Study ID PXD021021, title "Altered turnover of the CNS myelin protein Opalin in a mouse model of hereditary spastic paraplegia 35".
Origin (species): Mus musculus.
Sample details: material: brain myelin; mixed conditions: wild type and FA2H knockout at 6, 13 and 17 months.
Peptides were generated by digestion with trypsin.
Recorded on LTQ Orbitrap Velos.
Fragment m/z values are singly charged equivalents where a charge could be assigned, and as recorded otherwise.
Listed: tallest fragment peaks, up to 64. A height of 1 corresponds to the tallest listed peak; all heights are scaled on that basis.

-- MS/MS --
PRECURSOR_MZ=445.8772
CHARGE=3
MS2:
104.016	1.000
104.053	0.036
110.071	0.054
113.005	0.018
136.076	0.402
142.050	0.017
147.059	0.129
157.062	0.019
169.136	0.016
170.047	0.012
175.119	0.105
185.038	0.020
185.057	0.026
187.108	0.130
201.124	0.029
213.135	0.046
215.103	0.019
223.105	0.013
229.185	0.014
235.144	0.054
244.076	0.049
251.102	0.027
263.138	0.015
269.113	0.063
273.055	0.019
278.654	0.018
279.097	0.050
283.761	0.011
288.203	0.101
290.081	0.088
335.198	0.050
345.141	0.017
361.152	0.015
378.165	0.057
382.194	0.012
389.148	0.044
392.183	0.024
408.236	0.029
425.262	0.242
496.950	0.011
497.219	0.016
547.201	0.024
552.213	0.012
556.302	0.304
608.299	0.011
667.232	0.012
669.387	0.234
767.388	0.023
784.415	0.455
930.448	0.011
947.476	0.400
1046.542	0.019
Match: C[Propionamide]DVYDIMHLR
Probability: 0.99
Modifications: propionamide on C1; Precursor mass error: -1.0 ppm; Explained intensity: 70%; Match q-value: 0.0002; From protein: NADH dehydrogenase [ubiquinone] 1 alpha subcomplex subunit 9, mitochondrial (Ndufa9, Q9DC69); Position in protein: 86-95; Stretches of unproven order: C1-D2
Ion assignments:
104.053	imm M
110.071	imm H
136.076	imm Y
147.059	a1
175.119	y1
187.108	DV-CO internal
213.135	y3++
215.103	DV internal
235.144	VY-CO internal
251.102	YD-CO internal
263.138	VY internal
278.654	y4++
279.097	YD internal
288.203	y2
290.081	b2
335.198	y5++
361.152	a3
378.165	DVY internal
382.194	IMH internal
389.148	b3
392.183	YDI internal
408.236	y3-NH3
425.262	y3
497.219	DIMH internal
552.213	b4
556.302	y4
669.387	y5
767.388	y6-NH3
784.415	y6
930.448	y7-NH3
947.476	y7
1046.542	y8